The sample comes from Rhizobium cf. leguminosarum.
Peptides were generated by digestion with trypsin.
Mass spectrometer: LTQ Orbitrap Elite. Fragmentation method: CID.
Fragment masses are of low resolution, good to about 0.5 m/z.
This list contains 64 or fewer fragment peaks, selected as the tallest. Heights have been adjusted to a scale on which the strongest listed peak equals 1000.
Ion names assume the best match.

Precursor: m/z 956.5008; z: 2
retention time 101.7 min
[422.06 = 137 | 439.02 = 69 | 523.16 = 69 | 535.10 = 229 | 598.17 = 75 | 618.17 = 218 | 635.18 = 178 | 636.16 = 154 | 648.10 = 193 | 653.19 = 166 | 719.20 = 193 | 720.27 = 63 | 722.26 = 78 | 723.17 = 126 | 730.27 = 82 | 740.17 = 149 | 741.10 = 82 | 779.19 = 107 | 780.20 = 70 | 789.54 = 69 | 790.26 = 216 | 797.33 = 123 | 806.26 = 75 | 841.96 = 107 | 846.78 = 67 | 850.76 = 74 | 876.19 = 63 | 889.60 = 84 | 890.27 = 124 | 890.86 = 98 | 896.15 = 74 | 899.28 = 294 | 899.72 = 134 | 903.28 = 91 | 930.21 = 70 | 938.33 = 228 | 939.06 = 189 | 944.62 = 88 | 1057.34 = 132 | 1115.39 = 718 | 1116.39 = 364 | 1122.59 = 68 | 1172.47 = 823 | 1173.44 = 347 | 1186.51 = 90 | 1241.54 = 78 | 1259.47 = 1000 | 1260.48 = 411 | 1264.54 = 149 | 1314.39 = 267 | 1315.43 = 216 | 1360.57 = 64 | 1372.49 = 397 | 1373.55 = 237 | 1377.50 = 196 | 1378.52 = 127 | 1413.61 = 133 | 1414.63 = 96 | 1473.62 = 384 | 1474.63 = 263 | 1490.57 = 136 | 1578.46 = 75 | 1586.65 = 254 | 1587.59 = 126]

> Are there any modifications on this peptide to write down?
Yes, this peptide has carbamidomethylation on C16.

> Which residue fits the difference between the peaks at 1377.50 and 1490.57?
A residue mass of 113.08, that of leucine or isoleucine (L/I), matches the observed gap of 113.07.

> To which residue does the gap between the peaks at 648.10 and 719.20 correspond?
Delta = 71.10; match: alanine (A) (residue mass 71.04).

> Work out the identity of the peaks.
535.10 y4, 648.10 y5 +L, 719.20 y6 +A, 790.26 y7 +A, 903.28 y8 +L, 1115.39 y10 +PD, 1172.47 y11 +G, 1259.47 y12 +S, 1372.49 y13 +L, 1473.62 y14 +T, 1586.65 y15 +L, 850.76 y16^2+ +N, 899.28 y17^2+ +P, 439.02 b4, 653.19 b6 +TL, 740.17 b7 +S, 797.33 b8 +G, 1122.59 b11 +PDL, 1264.54 b13 +AA, 1377.50 b14 +L, 1490.57 b15 +L, 1241.54 y12-H2O, 841.96 y16-H2O^2+, 523.16 b5-NH3, 635.18 b6-H2O, 722.26 b7-H2O, 723.17 b7-NH3, 779.19 b8-H2O, 876.19 b9-H2O, 1360.57 b14-NH3, 422.06 y3 or b4-NH3, 720.27 y6 isotope, 741.10 b7 isotope, 1116.39 y10 isotope, 1173.44 y11 isotope, 1260.48 y12 isotope, 1373.55 y13 isotope, 1378.52 b14 isotope, 1474.63 y14 isotope, 1587.59 y15 isotope

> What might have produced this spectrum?
NPNLTLSGPDLAALLC(cam)SR - 99%

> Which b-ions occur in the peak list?
b4, b6, b7, b8, b11, b13, b14 and b15.